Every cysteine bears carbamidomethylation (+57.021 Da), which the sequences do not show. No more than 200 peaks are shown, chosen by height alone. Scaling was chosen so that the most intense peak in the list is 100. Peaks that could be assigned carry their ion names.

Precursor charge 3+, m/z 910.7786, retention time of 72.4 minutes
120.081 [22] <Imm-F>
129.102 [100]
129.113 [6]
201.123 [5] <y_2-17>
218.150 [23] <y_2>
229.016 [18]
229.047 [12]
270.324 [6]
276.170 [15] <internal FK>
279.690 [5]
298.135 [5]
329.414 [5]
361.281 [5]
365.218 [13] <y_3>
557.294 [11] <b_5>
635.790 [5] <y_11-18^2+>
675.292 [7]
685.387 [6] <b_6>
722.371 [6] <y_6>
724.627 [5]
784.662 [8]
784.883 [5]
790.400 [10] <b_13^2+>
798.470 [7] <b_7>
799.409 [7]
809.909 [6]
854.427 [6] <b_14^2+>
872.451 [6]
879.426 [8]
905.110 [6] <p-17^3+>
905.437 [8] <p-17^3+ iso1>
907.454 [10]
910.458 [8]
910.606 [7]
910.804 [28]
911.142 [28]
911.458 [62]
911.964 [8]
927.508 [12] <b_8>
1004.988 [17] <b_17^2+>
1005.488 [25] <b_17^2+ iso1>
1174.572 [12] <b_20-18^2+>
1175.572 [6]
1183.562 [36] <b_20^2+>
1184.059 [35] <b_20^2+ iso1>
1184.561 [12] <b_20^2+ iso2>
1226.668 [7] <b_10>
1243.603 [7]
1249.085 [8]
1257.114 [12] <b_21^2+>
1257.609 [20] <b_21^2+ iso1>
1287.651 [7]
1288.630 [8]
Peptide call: KAVEEKIEWLESHQDADIEDFKA, probability 0.90
PTMs: none
Monoisotopic mass: 2729.3184 Da
Mass error: -1.6 ppm
Backbone bonds with an ion: 10 of 22
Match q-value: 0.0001
Measured neutral mass: 2729.314 Da
Order taken from the database: K1-E5, W9-L10, E11-H13, D15-D17, I18-D20, K22-A23

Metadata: Species: Homo sapiens. Recorded for this sample: material: frontal cortex; clinical group: Alzheimer's disease. Digestion was done with Lys-N. The instrument in this experiment was Orbitrap Eclipse; ions were fragmented by HCD.